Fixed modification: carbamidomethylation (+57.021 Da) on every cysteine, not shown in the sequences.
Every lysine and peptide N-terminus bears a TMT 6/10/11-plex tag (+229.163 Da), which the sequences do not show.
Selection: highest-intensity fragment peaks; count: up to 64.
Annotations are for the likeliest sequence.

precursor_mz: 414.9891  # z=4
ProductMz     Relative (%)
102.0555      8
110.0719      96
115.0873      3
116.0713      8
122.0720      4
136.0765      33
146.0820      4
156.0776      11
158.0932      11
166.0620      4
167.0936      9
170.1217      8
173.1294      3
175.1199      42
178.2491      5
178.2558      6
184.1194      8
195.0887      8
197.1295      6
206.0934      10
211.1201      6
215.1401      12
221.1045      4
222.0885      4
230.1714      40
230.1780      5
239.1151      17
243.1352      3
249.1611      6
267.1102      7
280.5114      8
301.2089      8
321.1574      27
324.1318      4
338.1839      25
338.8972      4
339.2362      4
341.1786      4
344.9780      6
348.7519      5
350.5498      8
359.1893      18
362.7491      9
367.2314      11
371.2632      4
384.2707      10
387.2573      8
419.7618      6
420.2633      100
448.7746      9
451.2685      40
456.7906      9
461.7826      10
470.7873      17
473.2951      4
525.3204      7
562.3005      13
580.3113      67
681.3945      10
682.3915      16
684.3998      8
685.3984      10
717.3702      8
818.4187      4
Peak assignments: y1 +R (175.1199) | y2 +Y (338.1839) | y3 +I (451.2685) | y4 +E (580.3113) | y5 +H (717.3702) | y5++ (359.1893) | y6 +T (818.4187) | b1 +H (367.2314) | b1++ (184.1194) | b2++ +K (362.7491) | b3++ +D (420.2633) | b3+++ (280.5114) | b4++ +T (470.7873) | y1-NH3 (158.0932) | y2-NH3 (321.1574) | y4-H2O (562.3005) | b4-H2O++ (461.7826) | a1 (339.2362) | internal TH-CO (211.1201) | internal EI-CO (215.1401) | internal TH-H2O (221.1045) | internal TH (239.1151) | internal EI (243.1352) | internal HE (267.1102) | internal KD (473.2951) | immonium E (102.0555) | immonium H (110.0719) | immonium Y (136.0765) | intact tag (230.1714)
Candidates, best first:
#1 HKDTHEIYR - 0.99
Modified residues: only the fixed ones
Molecular formula: C68[13C]8H119N19[15N]2O20
Calculated monoisotopic mass: 1655.9149 Da
Precursor mass error: +7.4 ppm
Protein's organism: Desulfitobacterium hafniense
Precursor neutral mass: 1655.927 Da
Residues whose order the peaks leave open: none

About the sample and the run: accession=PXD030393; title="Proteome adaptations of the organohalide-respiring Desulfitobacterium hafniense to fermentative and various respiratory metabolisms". Taxon: Desulfitobacterium hafniense DCB-2. Conditions of this sample: strain: DCB-2; material: cells; extract: OFF-Gel peptide fraction; fraction: 10. Enzyme used for proteolysis: trypsin. Note that the data were acquired on Orbitrap Fusion Lumos with HCD fragmentation.